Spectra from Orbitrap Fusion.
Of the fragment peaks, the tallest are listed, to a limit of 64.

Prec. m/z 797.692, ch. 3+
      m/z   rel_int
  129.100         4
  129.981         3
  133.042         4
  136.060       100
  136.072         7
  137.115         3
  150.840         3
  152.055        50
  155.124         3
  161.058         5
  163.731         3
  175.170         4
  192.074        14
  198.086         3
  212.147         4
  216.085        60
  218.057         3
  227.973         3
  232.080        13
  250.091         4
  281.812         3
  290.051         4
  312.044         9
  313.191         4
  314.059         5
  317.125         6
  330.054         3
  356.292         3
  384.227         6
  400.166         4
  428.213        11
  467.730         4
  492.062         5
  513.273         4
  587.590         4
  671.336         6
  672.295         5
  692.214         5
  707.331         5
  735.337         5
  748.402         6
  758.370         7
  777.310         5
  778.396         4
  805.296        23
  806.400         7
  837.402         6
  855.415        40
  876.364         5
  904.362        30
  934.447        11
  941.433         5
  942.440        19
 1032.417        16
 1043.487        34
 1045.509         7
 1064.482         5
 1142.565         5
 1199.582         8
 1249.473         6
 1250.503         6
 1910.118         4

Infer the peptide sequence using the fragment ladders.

The precursor is at m/z 797.692, its charge is 3+, and its neutral mass is 2390.054 Da.

y ladder (C-terminus first), start = water + proton (19.018):
y1 155.124: +136.106 = K(+8.01)
y2 212.147: +57.023 = G
y3 313.191: +101.044 = T
y4 384.227: +71.036 = A
y5 513.273: +129.046 = E
y7 671.336: +158.063 = tentatively A + S, or G + T, order unknown
y8 758.370: +87.034 = S
y9 855.415: +97.045 = P
y10 942.440: +87.025 = S
y11 1043.487: +101.047 = T
y12 1142.565: +99.078 = V
y13 1199.582: +57.017 = G
Remainder from the last y ion to MH+: 1191.48 = a gap, left open

b fragments, read from the N-terminus, starting with one proton (1.007):
b ion 692.214: +691.207 = a gap, left open
b ion 805.296: +113.082 = L/I
b ion 904.362: +99.066 = V
b ion 1032.417: +128.055 = Q
b ion 1249.473: +217.056 = tentatively C(+57.02) + G, order unknown

Joining the ladders at b 1032.417 and y 1199.582: 160.07 = C(+57.02)

Partial sequence: [gap 691.207]LVQC[Carbamidomethyl]GVTSPS[gap 158.063]EATGK[Label:13C(6)15N(2)]. I and L are not distinguished.

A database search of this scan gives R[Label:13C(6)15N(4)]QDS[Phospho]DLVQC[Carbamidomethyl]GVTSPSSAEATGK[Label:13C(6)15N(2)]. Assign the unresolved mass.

R[Label:13C(6)15N(4)]QDS[Phospho]D accounts for the 691.207 gap (calc. 691.220).
SA accounts for the 158.063 gap (calc. 158.069).
Peptide mass: 2390.054 Da (calculated).

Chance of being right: 99%
Annotated peaks:
y9	855.415
y11	1043.487
b7	904.362
b6	805.296
y10	942.440
b8	1032.417
y9++	428.213
b8-H3PO4	934.447
y13	1199.582
b7-H3PO4	806.400
y8	758.370
y7	671.336
y4	384.227
b10	1249.473
internal C[Carbamidomethyl]GV	317.125
y9-H2O	837.402
b5	692.214
a6	777.310
a7	876.364
b6-H3PO4	707.331
y12	1142.565
y15-H2O++	735.337
y3	313.191
b8-H3PO4++	467.730
y2	212.147
imm. C(cam)	133.042
y5	513.273
y1-H2O	137.115
y1	155.124
internal C[Carbamidomethyl]G	218.057